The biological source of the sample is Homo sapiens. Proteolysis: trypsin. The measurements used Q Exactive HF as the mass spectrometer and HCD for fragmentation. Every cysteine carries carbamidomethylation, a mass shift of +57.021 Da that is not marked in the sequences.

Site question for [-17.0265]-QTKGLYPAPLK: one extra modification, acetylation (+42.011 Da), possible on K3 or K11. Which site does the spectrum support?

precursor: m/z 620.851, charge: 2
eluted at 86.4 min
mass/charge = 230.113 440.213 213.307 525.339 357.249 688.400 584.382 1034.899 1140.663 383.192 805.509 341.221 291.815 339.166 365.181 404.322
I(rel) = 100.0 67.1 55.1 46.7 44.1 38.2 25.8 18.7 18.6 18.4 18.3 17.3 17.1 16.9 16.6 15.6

The modification is assigned to K3: [-17.0265]-QTK[+42.0106]GLYPAPLK. The ions y3 at 357.249, b4 at 440.213 and y5 at 525.339 fit K3 and not K11.

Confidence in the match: high, 99%
Fragment assignments: 357.249 = y3 | 365.181 = b3-H2O | 383.192 = b3 | 440.213 = b4 | 525.339 = y5 | 688.400 = y6